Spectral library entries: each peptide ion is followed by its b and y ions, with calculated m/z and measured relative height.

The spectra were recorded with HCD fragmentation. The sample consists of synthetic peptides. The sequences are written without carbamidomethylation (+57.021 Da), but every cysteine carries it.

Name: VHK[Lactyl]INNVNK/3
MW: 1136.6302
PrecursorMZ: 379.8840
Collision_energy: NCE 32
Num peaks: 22
119.071 1 b2 2+
147.113 38 y1
180.616 4 y3 2+
219.129 9 b3 2+
237.135 62 b2
237.637 2 y4 2+
261.156 90 y2
275.671 2 b4 2+
294.659 1 y5 2+
332.692 19 b5 2+
360.224 44 y3
389.714 10 b6 2+
437.251 100 b3
439.248 8 b7 2+
474.267 51 y4
519.788 3 y8 2+
550.335 46 b4
588.310 23 y5
664.378 17 b5
701.394 2 y6
778.421 14 b6
877.489 1 b7

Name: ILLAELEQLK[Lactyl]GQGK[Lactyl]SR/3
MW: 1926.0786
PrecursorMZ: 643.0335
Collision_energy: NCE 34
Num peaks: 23
175.119 22 y1
227.175 26 b2
262.151 10 y2
340.259 6 b3
411.297 2 b4
452.746 8 y7 2+
462.267 3 y3
509.288 2 y8 2+
519.289 29 y4
540.339 13 b5
637.839 5 y10 2+
647.347 12 y5
653.423 6 b6
694.381 48 y11 2+
704.369 100 y6
782.466 5 b7
904.485 46 y7
910.524 11 b8
1017.569 21 y8
1023.608 5 b9
1145.627 9 y9
1274.670 10 y10
1387.754 3 y11

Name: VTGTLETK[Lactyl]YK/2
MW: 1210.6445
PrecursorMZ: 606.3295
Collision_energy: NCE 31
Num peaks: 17
147.113 45 y1
201.123 76 b2
258.145 4 b3
310.176 13 y2
359.193 15 b4
370.695 1 y5 2+
472.277 3 b5
510.292 12 y3
533.277 6 b9 2+
556.795 2 y9 2+
611.340 70 y4
740.383 70 y5
853.467 51 y6
954.514 11 y7
1011.536 100 y8
1065.546 1 b9
1112.583 27 y9

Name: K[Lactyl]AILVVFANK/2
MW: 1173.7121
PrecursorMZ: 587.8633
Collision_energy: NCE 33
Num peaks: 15
147.113 31 y1
261.156 36 y2
272.160 99 b2
332.193 33 y3
385.245 100 b3
479.261 66 y4
498.329 10 b4
514.811 8 b9 2+
578.330 50 y5
597.397 10 b5
677.398 51 y6
696.465 6 b6
790.482 77 y7
903.566 73 y8
974.603 39 y9

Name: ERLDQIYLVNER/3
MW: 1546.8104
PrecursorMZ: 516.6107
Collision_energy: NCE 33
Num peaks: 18
175.119 36 y1
286.151 3 b2
304.162 5 y2
321.664 2 b5 2+
378.206 3 b6 2+
397.214 1 y6 2+
399.235 2 b3
418.204 31 y3
514.262 38 b4
516.280 25 b8 2+
517.273 93 y4
630.357 87 y5
642.321 100 b5
755.405 59 b6
793.420 72 y6
906.504 6 y7
918.468 26 b7
1031.552 5 b8

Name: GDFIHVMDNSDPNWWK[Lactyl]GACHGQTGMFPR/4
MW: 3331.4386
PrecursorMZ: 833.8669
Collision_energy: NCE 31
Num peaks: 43
173.056 5 b2
175.119 13 y1
272.172 29 y2
275.644 1 y4 2+
320.124 22 b3
419.240 13 y3
433.208 6 b4
458.205 4 b8 2+
515.227 7 b9 2+
515.748 12 y9 2+
558.743 3 b10 2+
570.267 46 b5
607.302 24 y5
659.793 14 y12 2+
664.782 1 b12 2+
669.336 67 b6
672.297 4 b16 3+
701.321 1 y17 3+
708.350 26 y6
721.804 11 b13 2+
800.376 28 b7
814.844 9 b14 2+
836.408 10 y7
852.890 1 y14 2+
893.430 67 y8
907.883 1 b15 2+
915.403 18 b8
945.930 5 y15 2+
967.420 1 y24 3+
1007.941 3 b16 2+
1029.446 10 b9
1030.489 25 y9
1036.452 1 b17 2+
1051.478 1 y17 2+
1108.991 1 y18 2+
1116.478 9 b10
1190.519 3 y10
1231.505 100 b11
1313.055 1 b22 2+
1318.578 4 y12
1442.600 15 b13
1628.680 4 b14
1814.759 1 b15

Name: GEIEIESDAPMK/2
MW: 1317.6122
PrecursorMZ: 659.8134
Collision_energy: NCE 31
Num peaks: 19
147.113 100 y1
187.071 86 b2
278.153 10 y2
300.155 77 b3
375.206 90 y3
389.176 3 y7 2+
429.198 36 b4
445.718 5 y8 2+
446.243 45 y4
542.282 9 b5
561.270 12 y5
566.781 3 y10 2+
648.302 36 y6
671.325 8 b6
777.345 86 y7
890.429 93 y8
1019.471 84 y9
1132.555 10 y10
1172.514 1 b11

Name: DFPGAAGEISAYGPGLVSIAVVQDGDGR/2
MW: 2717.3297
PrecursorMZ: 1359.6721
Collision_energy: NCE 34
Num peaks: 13
175.119 77 y1
232.140 100 y2
404.189 80 y4
488.214 24 b5
647.274 23 y6
746.343 45 y7
845.411 35 y8
916.448 48 y9
1116.564 38 y11
1215.633 31 y12
1482.791 40 y15
1539.812 52 y16
1702.876 53 y17

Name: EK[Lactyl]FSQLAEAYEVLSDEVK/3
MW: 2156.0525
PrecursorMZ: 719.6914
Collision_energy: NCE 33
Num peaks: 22
147.113 44 y1
246.181 29 y2
330.166 46 b2
375.224 13 y3
403.208 44 b6 2+
438.727 41 b7 2+
477.234 26 b3
490.251 29 y4
503.248 44 b8 2+
538.767 21 b9 2+
577.283 87 y5
690.367 100 y6
692.325 66 b5
789.435 87 y7
805.409 64 b6
876.446 19 b7
918.478 80 y8
1005.489 17 b8
1076.526 47 b9
1081.541 61 y9
1152.578 34 y10
1281.621 23 y11

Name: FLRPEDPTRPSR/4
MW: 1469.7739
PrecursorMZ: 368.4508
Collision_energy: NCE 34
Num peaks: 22
175.119 11 y1
180.106 1 y3 2+
209.134 1 b3 2+
238.473 1 y6 3+
258.156 2 y4 2+
261.160 1 b2
262.151 1 y2
308.680 4 y5 2+
322.182 1 b5 2+
352.181 1 y9 3+
357.206 100 y6 2+
359.204 14 y3
404.214 2 y10 3+
414.720 3 y7 2+
441.909 8 y11 3+
479.241 2 y8 2+
515.305 1 y4
527.767 11 y9 2+
616.353 1 y5
643.356 1 b5
713.405 1 y6
758.383 1 b6